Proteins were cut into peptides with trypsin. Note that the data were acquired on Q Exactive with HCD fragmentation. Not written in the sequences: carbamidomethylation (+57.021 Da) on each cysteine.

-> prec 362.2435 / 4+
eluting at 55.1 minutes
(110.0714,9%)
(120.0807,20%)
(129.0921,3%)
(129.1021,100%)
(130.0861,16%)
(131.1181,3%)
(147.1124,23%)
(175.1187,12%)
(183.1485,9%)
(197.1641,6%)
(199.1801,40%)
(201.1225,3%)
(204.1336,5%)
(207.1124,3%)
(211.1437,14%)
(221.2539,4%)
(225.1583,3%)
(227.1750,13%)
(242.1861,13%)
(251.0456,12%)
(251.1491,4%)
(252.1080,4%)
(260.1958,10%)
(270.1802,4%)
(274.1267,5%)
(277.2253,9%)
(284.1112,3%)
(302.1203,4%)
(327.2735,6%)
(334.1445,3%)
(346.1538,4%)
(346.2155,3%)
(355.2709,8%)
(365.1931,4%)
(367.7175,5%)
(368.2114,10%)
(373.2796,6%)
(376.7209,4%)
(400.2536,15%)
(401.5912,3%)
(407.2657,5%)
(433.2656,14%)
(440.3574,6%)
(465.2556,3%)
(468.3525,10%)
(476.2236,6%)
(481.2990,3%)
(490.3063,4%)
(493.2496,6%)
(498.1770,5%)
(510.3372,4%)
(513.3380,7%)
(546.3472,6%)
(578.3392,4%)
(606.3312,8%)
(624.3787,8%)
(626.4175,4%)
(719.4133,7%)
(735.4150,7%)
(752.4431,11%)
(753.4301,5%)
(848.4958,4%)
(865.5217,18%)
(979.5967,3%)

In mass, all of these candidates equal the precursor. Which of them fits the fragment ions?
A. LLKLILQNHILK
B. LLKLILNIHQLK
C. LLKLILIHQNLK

Answer: A (LLKLILQNHILK). Matched b and y ion counts: 14 for A, 11 for B and 11 for C.

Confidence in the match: 0.99
Fragment assignments: 147.1124 y1+; 260.1958 y2+; 373.2796 y3+; 510.3372 y4+; 624.3787 y5+; 752.4431 y6+; 376.7209 y6++; 865.5217 y7+; 433.2656 y7++; 546.3472 y9++; 407.2657 y10+++; 227.1750 b2+; 355.2709 b3+; 468.3525 b4+; 129.1021 y1-H2O+; 130.0861 y1-NH3+; 242.1861 y2-H2O+; 735.4150 y6-NH3+; 368.2114 y6-NH3++; 848.4958 y7-NH3+; 481.2990 y8-NH3++; 199.1801 a2+; 327.2735 a3+; 440.3574 a4+; 251.1491 internal HI; 252.1080 internal NH; 365.1931 internal NHI; 493.2496 internal LQNH; 110.0714 Imm-H